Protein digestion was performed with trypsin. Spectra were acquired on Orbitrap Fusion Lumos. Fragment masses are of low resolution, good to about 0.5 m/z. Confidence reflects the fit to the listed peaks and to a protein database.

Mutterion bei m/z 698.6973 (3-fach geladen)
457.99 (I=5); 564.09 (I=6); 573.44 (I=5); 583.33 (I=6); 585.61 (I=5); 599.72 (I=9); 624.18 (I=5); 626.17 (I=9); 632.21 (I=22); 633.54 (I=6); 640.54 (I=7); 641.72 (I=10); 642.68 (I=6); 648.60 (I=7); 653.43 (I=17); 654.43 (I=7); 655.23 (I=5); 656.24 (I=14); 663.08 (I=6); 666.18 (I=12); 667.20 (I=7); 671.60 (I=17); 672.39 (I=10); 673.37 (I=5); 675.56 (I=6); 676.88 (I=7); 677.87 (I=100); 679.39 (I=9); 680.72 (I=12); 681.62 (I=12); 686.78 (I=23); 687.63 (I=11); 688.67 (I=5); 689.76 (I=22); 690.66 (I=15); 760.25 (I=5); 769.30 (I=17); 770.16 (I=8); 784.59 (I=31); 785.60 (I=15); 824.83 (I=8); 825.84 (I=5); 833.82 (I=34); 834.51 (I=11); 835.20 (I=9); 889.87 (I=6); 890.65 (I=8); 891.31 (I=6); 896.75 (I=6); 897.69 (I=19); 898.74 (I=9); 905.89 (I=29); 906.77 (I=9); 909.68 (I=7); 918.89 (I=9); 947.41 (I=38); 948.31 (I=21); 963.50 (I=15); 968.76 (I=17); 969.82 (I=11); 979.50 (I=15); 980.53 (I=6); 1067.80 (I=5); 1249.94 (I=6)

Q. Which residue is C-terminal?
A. R, arginine.

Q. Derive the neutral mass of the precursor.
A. Mass (neutral) 2093.070 Da, computed as (m/z − 1.00728) × 3.

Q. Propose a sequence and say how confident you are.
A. HM[+15.9949]GLTDKDIVALSGGHTLGR 99%

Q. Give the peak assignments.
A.
  457.99 b8^2
  564.09 b10^2
  599.72 b11^2
  640.54 y6
  648.60 y13^2
  653.43 b6-H2O or y19^3
  656.24 b12^2
  671.60 b6
  784.59 y8
  785.60 y8+i
  897.69 y9
  898.74 y9+i
  905.89 y18^2
  968.76 y10
  969.82 y10+i
  979.50 y19^2
  1067.80 y11

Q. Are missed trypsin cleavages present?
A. 1: after K7.

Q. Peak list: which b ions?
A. b6, b8, b10, b11 and b12.

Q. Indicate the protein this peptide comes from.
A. L-ascorbate peroxidase (SELMODRAFT_270176, D8QQ91), residues 148 to 167 (other genes whose proteins hold it: 1).